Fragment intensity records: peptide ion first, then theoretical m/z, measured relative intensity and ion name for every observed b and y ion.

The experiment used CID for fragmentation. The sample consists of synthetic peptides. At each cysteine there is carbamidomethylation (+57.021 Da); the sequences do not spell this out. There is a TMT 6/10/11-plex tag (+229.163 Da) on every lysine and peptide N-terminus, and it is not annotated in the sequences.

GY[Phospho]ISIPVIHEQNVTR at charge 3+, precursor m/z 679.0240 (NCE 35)
- 1192.643[14] = y10
- 1152.627[16] = b8
- 1095.591[6] = y9
- 1039.543[20] = b7
- 996.522[18] = y8
- 940.474[23] = b6
- 930.977[15] = b14 2+
- 883.438[51] = y7
- 880.453[12] = b13 2+
- 874.940[3] = y14 2+
- 843.422[53] = b5
- 830.919[14] = b12 2+
- 773.897[7] = b11 2+
- 753.425[2] = y13 2+
- 746.379[44] = y6
- 730.337[13] = b4
- 709.868[12] = b10 2+
- 696.883[2] = y12 2+
- 653.367[18] = y11 2+
- 645.346[16] = b9 2+
- 643.305[30] = b3
- 617.337[27] = y5
- 596.825[100] = y10 2+
- 548.299[7] = y9 2+
- 530.221[7] = b2
- 498.765[36] = y8 2+
- 489.278[16] = y4
- 442.223[29] = y7 2+
- 375.235[5] = y3
- 373.693[2] = y6 2+
- 287.192[1] = b1
- 276.167[2] = y2
- 245.143[1] = y4 2+

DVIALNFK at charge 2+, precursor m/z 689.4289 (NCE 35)
- 1033.661[33] = y7
- 1002.582[17] = b7
- 934.592[65] = y6
- 855.514[29] = b6
- 821.508[100] = y5
- 750.471[57] = y4
- 741.471[45] = b5
- 637.387[64] = y3
- 628.387[70] = b4
- 557.350[71] = b3
- 523.344[36] = y2
- 444.266[68] = b2
- 376.276[27] = y1
- 375.739[2] = y4 2+
- 345.197[67] = b1

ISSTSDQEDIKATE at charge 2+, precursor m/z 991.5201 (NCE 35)
- 1639.786[22] = y13
- 1552.754[10] = y12
- 1465.722[8] = y11
- 1364.674[12] = y10
- 1305.637[15] = b10
- 1277.642[11] = y9
- 1192.553[84] = b9
- 1162.615[48] = y8
- 1077.526[21] = b8
- 1034.557[11] = y7
- 948.484[14] = b7
- 917.994[48] = b13 2+
- 905.514[22] = y6
- 867.470[54] = b12 2+
- 831.951[83] = b11 2+
- 820.425[100] = b6
- 790.487[88] = y5
- 776.881[2] = y12 2+
- 705.398[5] = b5
- 677.403[27] = y4
- 618.366[11] = b4
- 517.318[8] = b3
- 430.286[7] = b2
- 343.254[13] = b1

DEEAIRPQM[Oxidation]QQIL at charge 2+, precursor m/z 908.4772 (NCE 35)
- 1471.757[13] = y12
- 1443.710[2] = b10
- 1342.715[9] = y11
- 1315.651[2] = b9
- 1213.672[14] = y10
- 1168.616[8] = b8
- 1142.635[6] = y9
- 1029.551[19] = y8
- 943.505[46] = b6
- 873.450[11] = y7
- 842.930[64] = b12 2+
- 787.404[50] = b5
- 786.388[100] = b11 2+
- 722.359[11] = b10 2+
- 674.319[24] = b4
- 658.329[3] = b9 2+
- 603.282[30] = b3
- 584.812[6] = b8 2+
- 501.303[2] = y4
- 474.240[18] = b2
- 373.245[1] = y3
- 345.197[22] = b1

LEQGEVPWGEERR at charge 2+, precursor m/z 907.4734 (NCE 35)
- 1639.828[55] = b12
- 1483.727[29] = b11
- 1471.692[6] = y12
- 1354.684[27] = b10
- 1342.650[12] = y11
- 1225.641[6] = b9
- 1214.591[6] = y10
- 1168.620[16] = b8
- 1028.527[31] = y8
- 982.541[2] = b7
- 929.459[14] = y7
- 885.488[96] = b6
- 832.406[8] = y6
- 820.418[67] = b12 2+
- 786.419[100] = b5
- 736.350[14] = y12 2+
- 671.829[14] = y11 2+
- 657.377[12] = b4
- 646.327[2] = y5
- 600.355[18] = b3
- 514.767[2] = y8 2+
- 472.297[47] = b2
- 460.263[10] = y3
- 343.254[12] = b1
- 331.220[12] = y2